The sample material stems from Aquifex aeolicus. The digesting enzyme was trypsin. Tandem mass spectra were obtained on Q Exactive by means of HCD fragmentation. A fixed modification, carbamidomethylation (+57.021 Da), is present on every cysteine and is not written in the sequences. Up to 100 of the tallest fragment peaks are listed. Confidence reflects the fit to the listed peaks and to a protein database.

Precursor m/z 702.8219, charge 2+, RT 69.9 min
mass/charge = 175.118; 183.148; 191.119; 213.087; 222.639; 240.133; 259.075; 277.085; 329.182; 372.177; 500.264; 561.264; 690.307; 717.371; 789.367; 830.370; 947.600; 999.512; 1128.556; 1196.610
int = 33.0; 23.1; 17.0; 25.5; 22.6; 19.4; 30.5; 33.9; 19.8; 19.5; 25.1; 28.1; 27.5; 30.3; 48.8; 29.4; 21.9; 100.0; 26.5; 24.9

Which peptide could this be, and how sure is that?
{"EM(ox)EPIVEAGEER": "near certain, 99%"}

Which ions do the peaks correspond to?
175.118 y1
213.087 b2-CH4SO
259.075 b2-H2O
277.085 b2
500.264 y9++
561.264 y5
690.307 y6
789.367 y7
999.512 y9
1128.556 y10

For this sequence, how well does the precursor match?
The expected m/z is 702.8192, making the error +3.8 ppm.

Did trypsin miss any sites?
None were missed.

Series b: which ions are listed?
b2.

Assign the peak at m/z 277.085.
The ion observed at m/z 277.085 is b2. It represents the first 2 residues (EM), charge 1+.